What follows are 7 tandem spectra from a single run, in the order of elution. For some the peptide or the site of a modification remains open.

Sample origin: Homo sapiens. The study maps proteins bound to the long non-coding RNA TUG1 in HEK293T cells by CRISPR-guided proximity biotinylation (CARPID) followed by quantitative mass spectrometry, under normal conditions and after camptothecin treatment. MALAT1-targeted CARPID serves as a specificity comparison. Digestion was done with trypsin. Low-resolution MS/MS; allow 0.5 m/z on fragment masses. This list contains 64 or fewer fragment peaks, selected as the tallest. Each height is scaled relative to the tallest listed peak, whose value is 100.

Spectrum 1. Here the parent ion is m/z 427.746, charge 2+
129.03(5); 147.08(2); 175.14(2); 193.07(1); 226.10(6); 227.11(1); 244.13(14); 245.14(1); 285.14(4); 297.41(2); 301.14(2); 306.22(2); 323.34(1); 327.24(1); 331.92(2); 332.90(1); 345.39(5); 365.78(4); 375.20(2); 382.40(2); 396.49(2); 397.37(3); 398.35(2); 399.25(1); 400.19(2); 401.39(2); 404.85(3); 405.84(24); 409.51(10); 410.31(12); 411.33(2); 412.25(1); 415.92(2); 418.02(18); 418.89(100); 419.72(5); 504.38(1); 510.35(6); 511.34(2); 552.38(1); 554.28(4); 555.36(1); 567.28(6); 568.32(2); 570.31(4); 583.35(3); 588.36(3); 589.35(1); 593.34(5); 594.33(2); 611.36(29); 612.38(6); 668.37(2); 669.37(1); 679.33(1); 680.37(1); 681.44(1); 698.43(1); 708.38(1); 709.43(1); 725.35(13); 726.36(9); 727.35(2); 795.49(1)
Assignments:
| m/z | ion |
|---|---|
| 226.10 | y2-H2O |
| 244.13 | y2 |
| 285.14 | b2 |
| 418.89 | precursor-H2O^2 |
| 510.35 | b4 |
| 511.34 | b4 13C |
| 570.31 | y5 |
| 583.35 | a5 |
| 593.34 | b5-H2O |
| 611.36 | b5 |
| 612.38 | b5 13C |
Leading candidate: RQPQTPK
Assignment confidence: confident
Matched intensity: 49% | Backbone bonds with an ion: 3 of 6 | From protein: Proliferation marker protein Ki-67 (MKI67, P46013) | Position in protein: 2422-2428 | Taxon: Homo sapiens

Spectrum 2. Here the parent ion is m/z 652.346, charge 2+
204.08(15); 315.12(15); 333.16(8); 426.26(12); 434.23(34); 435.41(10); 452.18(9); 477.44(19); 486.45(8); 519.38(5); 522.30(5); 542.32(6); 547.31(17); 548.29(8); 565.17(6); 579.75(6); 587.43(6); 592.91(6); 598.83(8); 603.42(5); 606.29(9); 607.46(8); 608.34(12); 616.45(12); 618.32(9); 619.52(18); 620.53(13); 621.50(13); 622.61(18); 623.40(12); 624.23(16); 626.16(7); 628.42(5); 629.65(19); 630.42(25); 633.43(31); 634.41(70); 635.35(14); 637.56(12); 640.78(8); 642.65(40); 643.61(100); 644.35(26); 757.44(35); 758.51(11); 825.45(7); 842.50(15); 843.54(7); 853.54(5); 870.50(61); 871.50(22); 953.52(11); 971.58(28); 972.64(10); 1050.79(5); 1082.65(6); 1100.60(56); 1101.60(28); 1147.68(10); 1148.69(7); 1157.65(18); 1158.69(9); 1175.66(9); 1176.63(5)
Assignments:
| m/z | ion |
|---|---|
| 204.08 | y2 |
| 315.12 | y3-H2O |
| 333.16 | y3 |
| 434.23 | y4 |
| 435.41 | y4 13C |
| 486.45 | b9^2 |
| 547.31 | y5 |
| 643.61 | precursor-H2O^2 |
| 644.35 | b6 |
| 757.44 | b7 |
| 758.51 | b7 13C |
| 842.50 | a8 |
| 853.54 | b8-NH3 |
| 870.50 | b8 |
| 871.50 | b8 13C |
| 953.52 | b9-H2O |
| 971.58 | b9 |
| 972.64 | b9 13C |
| 1082.65 | b10-H2O |
| 1100.60 | b10 |
| 1101.60 | b10 13C |
| 1147.68 | y11 |
| 1148.69 | y11 13C |
| 1157.65 | b11 |
| 1158.69 | b11 13C |
Leading candidate: RPSSSEIITEGK
Assignment confidence: confident
Matched intensity: 53% | Backbone bonds with an ion: 7 of 11 | From protein: Sentrin-specific protease 7 (SENP7, Q9BQF6) | Position in protein: 9-20 | Taxon: Homo sapiens

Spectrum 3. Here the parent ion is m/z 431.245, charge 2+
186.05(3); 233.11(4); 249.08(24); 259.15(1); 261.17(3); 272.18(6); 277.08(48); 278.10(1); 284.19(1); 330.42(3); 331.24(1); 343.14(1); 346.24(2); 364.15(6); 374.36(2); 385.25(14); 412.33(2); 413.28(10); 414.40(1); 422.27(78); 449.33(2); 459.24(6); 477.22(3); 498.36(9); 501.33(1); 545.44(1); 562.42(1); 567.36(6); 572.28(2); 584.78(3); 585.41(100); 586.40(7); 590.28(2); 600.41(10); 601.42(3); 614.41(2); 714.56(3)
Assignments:
| m/z | ion |
|---|---|
| 249.08 | a2 |
| 259.15 | b2-H2O |
| 272.18 | y2 |
| 277.08 | b2 |
| 364.15 | b3 |
| 385.25 | y3 |
| 422.27 | precursor-H2O^2 |
| 459.24 | b4-H2O |
| 477.22 | b4 |
| 498.36 | y4 |
| 567.36 | y5-H2O |
| 572.28 | b5-H2O |
| 585.41 | y5 |
| 586.40 | y5 13C |
| 590.28 | b5 |
| 714.56 | y6 |
Leading candidate: FESILPR
Assignment confidence: likely

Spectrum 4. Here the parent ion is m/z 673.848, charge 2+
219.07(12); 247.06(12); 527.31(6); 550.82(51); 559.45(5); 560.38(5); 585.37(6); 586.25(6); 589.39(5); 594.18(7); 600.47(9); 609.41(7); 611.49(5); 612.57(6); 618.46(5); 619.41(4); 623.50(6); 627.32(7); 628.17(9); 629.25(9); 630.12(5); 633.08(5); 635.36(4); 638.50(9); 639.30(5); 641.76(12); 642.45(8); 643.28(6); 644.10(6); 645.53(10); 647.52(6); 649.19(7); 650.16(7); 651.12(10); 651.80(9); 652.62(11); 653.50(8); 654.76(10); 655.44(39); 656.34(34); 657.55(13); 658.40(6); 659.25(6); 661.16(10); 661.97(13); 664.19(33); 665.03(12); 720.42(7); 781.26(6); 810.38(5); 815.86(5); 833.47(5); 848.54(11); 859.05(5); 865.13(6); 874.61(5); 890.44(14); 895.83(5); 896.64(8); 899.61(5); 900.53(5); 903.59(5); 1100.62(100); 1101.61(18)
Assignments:
| m/z | ion |
|---|---|
| 219.07 | a2 |
| 247.06 | b2 |
| 550.82 | y10^2 |
| 600.47 | y11^2 |
| 609.41 | b6-H2O |
| 627.32 | b6 |
| 720.42 | y6 |
| 833.47 | y7 |
| 890.44 | y8 |
| 1100.62 | y10 |
| 1101.61 | y10 13C |
Leading candidate: M(ox)VPLGIDETIDK
Assignment confidence: probable
Matched intensity: 34% | Backbone bonds with an ion: 5 of 11 | From protein: Bromodomain-containing protein 1 (BRD1, O95696) | Position in protein: 1006-1017 | Taxon: Homo sapiens

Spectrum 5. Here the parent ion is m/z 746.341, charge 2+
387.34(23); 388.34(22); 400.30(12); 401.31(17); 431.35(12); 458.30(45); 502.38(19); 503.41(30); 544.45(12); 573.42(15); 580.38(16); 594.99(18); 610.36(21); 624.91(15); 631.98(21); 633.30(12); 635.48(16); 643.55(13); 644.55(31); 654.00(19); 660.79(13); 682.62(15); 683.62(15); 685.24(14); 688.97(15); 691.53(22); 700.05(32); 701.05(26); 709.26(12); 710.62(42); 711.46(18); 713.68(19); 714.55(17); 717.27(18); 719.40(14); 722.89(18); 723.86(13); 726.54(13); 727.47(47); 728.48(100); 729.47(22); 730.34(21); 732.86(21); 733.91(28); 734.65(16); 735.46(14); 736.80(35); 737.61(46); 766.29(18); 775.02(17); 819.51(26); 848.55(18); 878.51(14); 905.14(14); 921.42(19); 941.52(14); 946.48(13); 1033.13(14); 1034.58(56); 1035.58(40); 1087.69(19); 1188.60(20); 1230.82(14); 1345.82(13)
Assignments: -
Leading candidate: not identified

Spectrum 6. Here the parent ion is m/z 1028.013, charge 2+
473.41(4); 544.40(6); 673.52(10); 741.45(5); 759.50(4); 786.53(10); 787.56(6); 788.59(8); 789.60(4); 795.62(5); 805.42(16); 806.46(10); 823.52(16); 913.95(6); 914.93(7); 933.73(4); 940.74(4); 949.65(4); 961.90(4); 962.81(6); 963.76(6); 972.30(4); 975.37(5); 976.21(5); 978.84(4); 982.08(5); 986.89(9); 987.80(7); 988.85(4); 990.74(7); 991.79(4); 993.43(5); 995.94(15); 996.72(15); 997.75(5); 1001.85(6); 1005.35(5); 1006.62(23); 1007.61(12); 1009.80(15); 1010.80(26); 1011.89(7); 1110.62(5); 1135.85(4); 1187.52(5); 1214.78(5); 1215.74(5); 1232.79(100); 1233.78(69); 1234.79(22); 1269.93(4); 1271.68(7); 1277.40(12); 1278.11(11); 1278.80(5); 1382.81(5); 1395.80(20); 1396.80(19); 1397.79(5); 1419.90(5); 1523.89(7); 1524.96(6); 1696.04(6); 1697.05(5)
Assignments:
| m/z | ion |
|---|---|
| 473.41 | y4 |
| 544.40 | y5 |
| 673.52 | y6 |
| 786.53 | y7 |
| 787.56 | y7 13C |
| 795.62 | a7 |
| 805.42 | b7-H2O |
| 823.52 | b7 |
| 949.65 | y8 |
| 1006.62 | y9 |
| 1007.61 | y9 13C |
| 1214.78 | y11-H2O |
| 1232.79 | y11 |
| 1233.78 | y11 13C |
| 1382.81 | b12 |
| 1395.80 | y12 |
| 1396.80 | y12 13C |
| 1523.89 | y13 |
| 1524.96 | y13 13C |
| 1696.04 | b15 |
| 1697.05 | b15 13C |
Leading candidate: LGLTM(ox)QYPEGYLEALANR
Assignment confidence: confident
Matched intensity: 53% | Backbone bonds with an ion: 10 of 17 | From protein: E3 ubiquitin-protein ligase UHRF1 (UHRF1, Q96T88) | Position in protein: 601-618 | Taxon: Homo sapiens

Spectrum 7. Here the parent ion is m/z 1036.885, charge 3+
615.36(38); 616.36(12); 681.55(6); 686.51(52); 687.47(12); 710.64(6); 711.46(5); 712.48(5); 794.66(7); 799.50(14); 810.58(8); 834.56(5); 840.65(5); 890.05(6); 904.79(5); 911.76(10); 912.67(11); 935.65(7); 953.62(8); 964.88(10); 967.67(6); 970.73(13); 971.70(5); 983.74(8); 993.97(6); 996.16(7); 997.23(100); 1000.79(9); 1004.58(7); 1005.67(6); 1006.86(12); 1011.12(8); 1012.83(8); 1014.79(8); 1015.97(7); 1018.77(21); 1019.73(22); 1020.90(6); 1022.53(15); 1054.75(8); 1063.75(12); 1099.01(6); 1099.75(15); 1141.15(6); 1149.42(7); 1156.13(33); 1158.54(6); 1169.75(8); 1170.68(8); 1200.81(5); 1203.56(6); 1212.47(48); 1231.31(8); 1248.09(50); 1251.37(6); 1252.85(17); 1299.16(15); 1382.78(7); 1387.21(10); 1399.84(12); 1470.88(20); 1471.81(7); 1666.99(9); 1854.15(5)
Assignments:
| m/z | ion |
|---|---|
| 615.36 | y5 |
| 616.36 | y5 13C |
| 681.55 | b7 |
| 686.51 | y6 |
| 687.47 | y6 13C |
| 794.66 | b8 |
| 799.50 | y7 |
| 912.67 | y8 |
| 970.73 | b19^2 |
| 983.74 | y9 |
| 1054.75 | y10 |
| 1063.75 | b21^2 |
| 1169.75 | y11 |
| 1212.47 | b24^2 |
| 1248.09 | b25^2 |
| 1299.16 | y25^2 |
| 1382.78 | b13-NH3 |
| 1399.84 | b13 |
| 1470.88 | b14 |
| 1471.81 | b14 13C |
| 1666.99 | b16 |
Leading candidate: VVSNLPAITM(ox)EEVAPVSVSDAALLAPEEIK
Assignment confidence: probable
Matched intensity: 44% | Backbone bonds with an ion: 13 of 29 | From protein: U3 small nucleolar ribonucleoprotein protein MPP10 (MPHOSPH10, O00566) | Position in protein: 526-555 | Taxon: Homo sapiens